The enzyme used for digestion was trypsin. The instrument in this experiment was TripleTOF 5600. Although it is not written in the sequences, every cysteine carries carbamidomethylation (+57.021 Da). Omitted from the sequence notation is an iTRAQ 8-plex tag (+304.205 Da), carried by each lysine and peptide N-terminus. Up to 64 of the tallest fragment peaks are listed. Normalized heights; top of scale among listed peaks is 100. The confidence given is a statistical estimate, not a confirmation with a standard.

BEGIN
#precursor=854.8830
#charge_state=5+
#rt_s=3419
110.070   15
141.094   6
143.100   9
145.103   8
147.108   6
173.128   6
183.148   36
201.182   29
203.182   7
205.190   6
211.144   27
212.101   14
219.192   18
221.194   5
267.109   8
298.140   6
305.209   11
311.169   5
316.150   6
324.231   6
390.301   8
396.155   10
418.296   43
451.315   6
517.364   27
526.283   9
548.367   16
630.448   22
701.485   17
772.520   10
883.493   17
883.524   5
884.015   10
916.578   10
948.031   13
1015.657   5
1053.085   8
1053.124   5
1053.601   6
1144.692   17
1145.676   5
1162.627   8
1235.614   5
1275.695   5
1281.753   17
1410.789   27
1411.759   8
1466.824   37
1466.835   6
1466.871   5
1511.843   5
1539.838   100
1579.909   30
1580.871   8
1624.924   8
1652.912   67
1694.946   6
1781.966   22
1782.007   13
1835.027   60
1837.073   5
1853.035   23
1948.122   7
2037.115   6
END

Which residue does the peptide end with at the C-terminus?
That is lysine (K).

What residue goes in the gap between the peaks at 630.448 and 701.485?
The gap amounts to 71.037; the matching residue is alanine (A) at residue mass 71.037.

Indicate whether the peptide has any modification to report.
Modifications to report: none.

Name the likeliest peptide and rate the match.
IVLAASGVEHEELLSIAEPLLSDLPNVPRPEEPK
P(correct): 99%
Alternative assignments: none close

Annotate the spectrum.
451.315	y1 +K
548.367	y2 +P
1466.824	y10
1579.909	y11 +L
1694.946	y12 +D
1781.966	y13 +S
948.031	y14²⁺ +L
1053.085	y16²⁺ +PL
418.296	b1 +I
517.364	b2 +V
630.448	b3 +L
701.485	b4 +A
772.520	b5 +A
916.578	b7 +SG
1015.657	b8 +V
1144.692	b9 +E
1281.753	b10 +H
1410.789	b11 +E
1539.838	b12 +E
1652.912	b13 +L
883.493	b14²⁺ +L
1853.035	b15 +S
2037.115	b17 +IA
1835.027	b15-H2O
1948.122	b16-H2O
390.301	a1
1511.843	a12
1624.924	a13
183.148	int. PL-CO
211.144	int. PL
212.101	int. PN
267.109	int. EH
298.140	int. AEP
311.169	int. PNV
316.150	int. LSD
526.283	int. PLLSD
110.070	immonium H

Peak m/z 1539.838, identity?
The peak at m/z 1539.838 is the ion b12, which here means the first 12 residues (IVLAASGVEHEE), charge 1+.

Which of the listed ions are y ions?
y1, y2, y10, y11, y12, y13, y14 and y16.

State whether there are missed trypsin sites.
Missed sites: 0.